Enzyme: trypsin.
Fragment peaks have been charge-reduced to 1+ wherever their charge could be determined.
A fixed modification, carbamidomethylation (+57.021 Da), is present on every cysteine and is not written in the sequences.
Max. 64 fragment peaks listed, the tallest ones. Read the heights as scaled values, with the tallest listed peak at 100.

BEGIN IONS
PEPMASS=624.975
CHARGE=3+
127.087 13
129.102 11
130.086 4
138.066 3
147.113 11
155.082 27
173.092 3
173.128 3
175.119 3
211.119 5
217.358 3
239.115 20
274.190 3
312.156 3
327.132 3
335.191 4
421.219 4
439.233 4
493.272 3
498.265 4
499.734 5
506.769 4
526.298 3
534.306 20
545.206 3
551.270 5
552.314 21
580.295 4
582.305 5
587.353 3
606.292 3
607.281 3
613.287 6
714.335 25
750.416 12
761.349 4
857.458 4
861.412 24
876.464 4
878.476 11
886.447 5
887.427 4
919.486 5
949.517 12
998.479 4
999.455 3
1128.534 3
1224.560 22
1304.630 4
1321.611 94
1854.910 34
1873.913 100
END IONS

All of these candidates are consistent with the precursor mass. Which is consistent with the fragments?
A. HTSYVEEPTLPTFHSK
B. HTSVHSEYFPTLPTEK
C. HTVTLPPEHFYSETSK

Candidate C. A count of matched b and y ions gives 2 for A, 2 for B and 13 for C.

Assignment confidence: very strong, 99%
Labelled peaks: 129.102 (y1-H2O), 130.086 (y1-NH3), 147.113 (y1), 211.119 (a2), 239.115 (b2), 335.191 (y3), 421.219 (b4-H2O), 439.233 (b4), 499.734 (y8(2+)), 506.769 (b9(2+)), 534.306 (b5-H2O), 551.270 (y5), 552.314 (b5), 580.295 (b10(2+)), 714.335 (y6), 857.458 (b8-H2O), 861.412 (y7), 1224.560 (y10), 1304.630 (b11-H2O), 1321.611 (y11)